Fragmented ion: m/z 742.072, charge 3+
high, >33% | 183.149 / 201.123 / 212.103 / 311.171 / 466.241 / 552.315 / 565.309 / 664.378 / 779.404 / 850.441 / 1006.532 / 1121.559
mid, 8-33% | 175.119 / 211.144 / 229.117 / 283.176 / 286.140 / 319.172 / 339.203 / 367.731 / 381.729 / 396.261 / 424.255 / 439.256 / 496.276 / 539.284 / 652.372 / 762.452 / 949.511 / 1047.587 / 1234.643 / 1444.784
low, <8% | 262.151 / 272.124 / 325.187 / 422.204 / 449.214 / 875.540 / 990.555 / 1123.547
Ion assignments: y1 = 175.119, IP-CO internal = 183.149, a2 = 201.123, IP internal = 211.144, PN internal = 212.103, b2 = 229.117, y2 = 262.151, DGV internal = 272.124, IDG internal = 286.140, PNV internal = 311.171, y3 = 319.172, IPN internal = 325.187, IQP internal = 339.203, b4-H2O = 422.204, IPNV internal = 424.255, PIID internal = 439.256, y4-NH3 = 449.214, y4 = 466.241, PIIDG internal = 496.276, b5 = 539.284, PNVIQ internal = 552.315, y5 = 565.309, b6 = 652.372, y6 = 664.378, y7 = 779.404, y8 = 850.441, y9 = 949.511, b9 = 990.555, y10 = 1006.532, y11 = 1121.559, y12 = 1234.643, y14 = 1444.784
Proposed peptide: DIPNVIQPIIDGVADVVFGSR, confident, 99%
Modified residues: none
Calculated mass: 2223.1899 Da
Bond coverage: 16 of 20
Species: Myxococcus xanthus
Neutral mass: 2223.194 Da
Stretches of unproven order: D1-I2, P3-V5, P8-I9

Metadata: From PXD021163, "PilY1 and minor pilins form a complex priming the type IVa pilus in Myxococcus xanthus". This sample is of Myxococcus xanthus DK 1622 origin. Sample details: strain: DK1622 derivative. Peptides were generated by digestion with trypsin. Run on Q Exactive.